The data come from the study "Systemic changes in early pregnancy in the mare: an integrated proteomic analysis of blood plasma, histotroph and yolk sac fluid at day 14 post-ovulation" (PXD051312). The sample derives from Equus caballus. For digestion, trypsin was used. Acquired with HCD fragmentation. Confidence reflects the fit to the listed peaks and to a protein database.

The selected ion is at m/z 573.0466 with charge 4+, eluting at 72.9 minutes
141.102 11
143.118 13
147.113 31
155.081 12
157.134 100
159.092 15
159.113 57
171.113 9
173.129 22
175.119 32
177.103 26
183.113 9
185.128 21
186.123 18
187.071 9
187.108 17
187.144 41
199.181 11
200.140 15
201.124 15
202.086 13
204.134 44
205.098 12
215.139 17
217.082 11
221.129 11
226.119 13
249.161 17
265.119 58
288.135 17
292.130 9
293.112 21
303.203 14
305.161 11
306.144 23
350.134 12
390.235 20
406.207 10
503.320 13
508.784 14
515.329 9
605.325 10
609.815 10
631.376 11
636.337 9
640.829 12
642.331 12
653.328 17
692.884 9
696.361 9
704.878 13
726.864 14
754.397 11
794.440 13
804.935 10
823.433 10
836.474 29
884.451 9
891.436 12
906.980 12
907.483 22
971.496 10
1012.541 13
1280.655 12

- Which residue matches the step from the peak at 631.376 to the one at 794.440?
  The step is 163.064; tyrosine (Y) has residue mass 163.063 and matches it.

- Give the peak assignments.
  m/z 157.13: a2
m/z 204.13: y2
m/z 147.11: y1
m/z 306.14: int GFT
m/z 907.48: y17(2+) M+1
m/z 185.13: b2
m/z 390.24: y4
m/z 186.12: y2-H2O
m/z 288.14: int GFT-H2O
m/z 187.11: y2-NH3
m/z 303.20: y3
m/z 704.88: y13(2+)
m/z 794.44: y7
m/z 503.32: y5
m/z 1280.66: y12
m/z 640.83: y12(2+)
m/z 906.98: y17(2+)
m/z 350.13: int YEG
m/z 631.38: y6
m/z 971.50: y18(2+)
m/z 804.94: y15(2+)
m/z 696.36: y13-NH3(2+)

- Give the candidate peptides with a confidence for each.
  ALYEGFTVKGEGDKYQLSVGK
Certainty: probable, 90%
Runners-up: none

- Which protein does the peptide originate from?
  Fibrinogen beta chain (FGB, F6PH38), residues 358 to 378.